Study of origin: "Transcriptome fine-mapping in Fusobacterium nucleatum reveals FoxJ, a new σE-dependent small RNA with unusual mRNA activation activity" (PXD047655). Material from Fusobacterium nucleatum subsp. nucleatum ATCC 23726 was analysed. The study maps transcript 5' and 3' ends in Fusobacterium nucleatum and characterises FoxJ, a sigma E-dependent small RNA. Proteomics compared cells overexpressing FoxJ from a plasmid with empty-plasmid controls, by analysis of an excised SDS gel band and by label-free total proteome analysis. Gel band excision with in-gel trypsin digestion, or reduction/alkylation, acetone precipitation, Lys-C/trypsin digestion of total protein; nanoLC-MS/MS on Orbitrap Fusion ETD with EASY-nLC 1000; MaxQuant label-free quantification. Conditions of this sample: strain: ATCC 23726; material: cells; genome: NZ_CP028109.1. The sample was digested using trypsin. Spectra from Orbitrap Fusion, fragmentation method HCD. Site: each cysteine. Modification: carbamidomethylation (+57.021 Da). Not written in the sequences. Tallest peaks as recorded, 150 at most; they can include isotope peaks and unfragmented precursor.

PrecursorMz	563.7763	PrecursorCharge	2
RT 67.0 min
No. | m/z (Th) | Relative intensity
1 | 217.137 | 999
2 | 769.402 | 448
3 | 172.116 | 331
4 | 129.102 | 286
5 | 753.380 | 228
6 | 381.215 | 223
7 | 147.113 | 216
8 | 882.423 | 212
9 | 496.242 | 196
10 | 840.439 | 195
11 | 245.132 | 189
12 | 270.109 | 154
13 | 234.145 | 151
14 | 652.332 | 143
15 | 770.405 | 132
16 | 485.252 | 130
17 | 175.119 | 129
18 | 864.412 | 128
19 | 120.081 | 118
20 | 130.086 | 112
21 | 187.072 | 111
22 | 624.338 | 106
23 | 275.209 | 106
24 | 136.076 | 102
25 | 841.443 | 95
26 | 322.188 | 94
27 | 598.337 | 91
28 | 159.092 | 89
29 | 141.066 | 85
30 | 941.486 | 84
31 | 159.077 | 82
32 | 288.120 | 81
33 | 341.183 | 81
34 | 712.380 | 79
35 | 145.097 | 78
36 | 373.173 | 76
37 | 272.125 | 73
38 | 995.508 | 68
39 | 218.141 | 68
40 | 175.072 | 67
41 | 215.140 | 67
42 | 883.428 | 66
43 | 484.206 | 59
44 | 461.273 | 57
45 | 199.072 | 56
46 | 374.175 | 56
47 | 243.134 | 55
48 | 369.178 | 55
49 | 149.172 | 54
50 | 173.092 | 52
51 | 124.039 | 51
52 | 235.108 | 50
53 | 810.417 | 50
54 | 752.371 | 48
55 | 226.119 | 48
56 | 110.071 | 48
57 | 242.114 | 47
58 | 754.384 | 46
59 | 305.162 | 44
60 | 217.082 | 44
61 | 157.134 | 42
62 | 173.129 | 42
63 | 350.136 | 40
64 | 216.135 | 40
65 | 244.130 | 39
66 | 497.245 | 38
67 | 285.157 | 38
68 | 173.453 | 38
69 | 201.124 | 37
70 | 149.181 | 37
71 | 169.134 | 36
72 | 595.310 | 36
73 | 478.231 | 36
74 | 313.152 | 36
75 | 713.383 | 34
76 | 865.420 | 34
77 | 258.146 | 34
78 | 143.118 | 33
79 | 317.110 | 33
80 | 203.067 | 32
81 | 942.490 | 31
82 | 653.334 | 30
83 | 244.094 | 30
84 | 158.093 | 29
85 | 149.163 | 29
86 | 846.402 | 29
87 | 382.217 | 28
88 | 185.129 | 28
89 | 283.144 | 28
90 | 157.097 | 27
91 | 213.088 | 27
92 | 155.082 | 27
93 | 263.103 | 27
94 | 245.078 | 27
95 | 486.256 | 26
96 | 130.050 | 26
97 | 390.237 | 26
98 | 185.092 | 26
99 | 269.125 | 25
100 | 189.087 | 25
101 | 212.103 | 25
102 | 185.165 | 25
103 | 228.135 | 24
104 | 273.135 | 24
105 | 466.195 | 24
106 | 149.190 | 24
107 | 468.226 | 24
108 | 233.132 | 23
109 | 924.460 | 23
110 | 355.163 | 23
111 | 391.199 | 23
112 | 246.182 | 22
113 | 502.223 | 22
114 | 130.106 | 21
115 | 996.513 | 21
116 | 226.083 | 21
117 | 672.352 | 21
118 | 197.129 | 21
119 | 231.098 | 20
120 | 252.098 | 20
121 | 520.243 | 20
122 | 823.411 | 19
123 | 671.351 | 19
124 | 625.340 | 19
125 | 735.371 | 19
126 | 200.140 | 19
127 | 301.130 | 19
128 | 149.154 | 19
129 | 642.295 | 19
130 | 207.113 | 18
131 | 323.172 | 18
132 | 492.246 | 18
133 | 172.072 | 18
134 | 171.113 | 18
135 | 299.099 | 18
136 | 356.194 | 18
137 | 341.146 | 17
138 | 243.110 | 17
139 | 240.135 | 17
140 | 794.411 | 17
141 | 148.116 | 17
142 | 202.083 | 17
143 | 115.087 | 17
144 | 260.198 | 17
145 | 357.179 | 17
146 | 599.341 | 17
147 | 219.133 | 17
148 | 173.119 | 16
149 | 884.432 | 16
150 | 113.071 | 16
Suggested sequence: MLETGVDFSK
How sure: 99%
Mods: none; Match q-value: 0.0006
Identified fragments: imm F = 120.081, y(1)-H2O = 129.102, y(1)-NH3 = 130.086, y(1)-H2O+i = 130.106, y(1) = 147.113, y(1)+i = 148.116, y(2)-H2O = 216.135, a(2) = 217.137, a(2)+i = 218.141, y(2) = 234.145, internal-TGV-H2O = 240.135, b(2) = 245.132, internal-TGV = 258.146, internal-ETG-H2O = 270.109, internal-GVD = 272.125, internal-ETG = 288.120, internal-DFS = 350.136, internal-TGVD = 373.173, y(3) = 381.215, y(3)+i = 382.217, y(4)-H2O = 478.231, y(4) = 496.242, y(4)+i = 497.245, y(5) = 595.310, y(6) = 652.332, y(6)+i = 653.334, y(7)-H2O = 735.371, y(7) = 753.380, y(7)+i = 754.384, y(8)-H2O = 864.412, y(8)-H2O+i = 865.420, y(8) = 882.423, y(8)+i = 883.428, y(8)+2i = 884.432, y(9) = 995.508, y(9)+i = 996.513